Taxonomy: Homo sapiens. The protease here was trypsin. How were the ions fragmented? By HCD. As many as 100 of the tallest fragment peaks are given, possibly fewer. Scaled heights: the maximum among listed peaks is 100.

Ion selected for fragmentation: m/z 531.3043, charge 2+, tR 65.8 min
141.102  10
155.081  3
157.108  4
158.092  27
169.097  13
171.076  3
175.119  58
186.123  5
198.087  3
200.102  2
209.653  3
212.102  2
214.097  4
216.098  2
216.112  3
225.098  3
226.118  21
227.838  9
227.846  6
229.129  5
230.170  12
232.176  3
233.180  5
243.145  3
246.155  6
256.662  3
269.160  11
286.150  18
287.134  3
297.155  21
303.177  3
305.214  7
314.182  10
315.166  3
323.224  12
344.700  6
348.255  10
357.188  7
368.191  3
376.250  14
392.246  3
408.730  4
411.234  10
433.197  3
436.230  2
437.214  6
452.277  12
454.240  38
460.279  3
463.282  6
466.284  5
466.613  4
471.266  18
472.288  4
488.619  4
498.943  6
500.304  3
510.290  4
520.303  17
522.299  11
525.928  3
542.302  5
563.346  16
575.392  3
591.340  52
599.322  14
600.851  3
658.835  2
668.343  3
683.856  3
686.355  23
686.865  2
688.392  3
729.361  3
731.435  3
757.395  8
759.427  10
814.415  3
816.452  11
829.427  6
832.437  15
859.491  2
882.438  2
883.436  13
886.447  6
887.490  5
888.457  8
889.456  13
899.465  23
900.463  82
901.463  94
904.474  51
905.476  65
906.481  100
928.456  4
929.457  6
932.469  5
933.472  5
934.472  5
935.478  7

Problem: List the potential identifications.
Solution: [+304.2071]-ASGAPAGAR
Certainty: firm, 99%
Alternatives: none found

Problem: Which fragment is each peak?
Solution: 157.108 [y1-H2O]; 158.092 [y1-NH3]; 175.119 [y1]; 198.087 [int. SGA-H2O]; 200.102 [int. AGA]; 216.098 [int. SGA]; 226.118 [int. GAP]; 229.129 [y2-NH3]; 246.155 [y2]; 286.150 [y3-NH3]; 297.155 [int. GAPA]; 303.177 [y3]; 305.214 [tag ion]; 348.255 [a1]; 357.188 [y4-NH3]; 376.250 [b1]; 454.240 [y5-NH3]; 463.282 [b2]; 471.266 [y5]; 520.303 [b3]; 522.299 [parent-H2O++]; 542.302 [y6]; 563.346 [a4]; 591.340 [b4]; 599.322 [y7]; 668.343 [y8-H2O]; 686.355 [y8]; 688.392 [b5]; 731.435 [a6]; 759.427 [b6]; 816.452 [b7]; 859.491 [a8]; 887.490 [b8]

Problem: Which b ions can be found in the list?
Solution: b1, b2, b3, b4, b5, b6, b7 and b8.

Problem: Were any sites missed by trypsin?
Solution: None were missed.

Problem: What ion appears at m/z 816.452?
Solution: The identity of the m/z 816.452 peak is b7: the first 7 residues (ASGAPAG), charge 1+.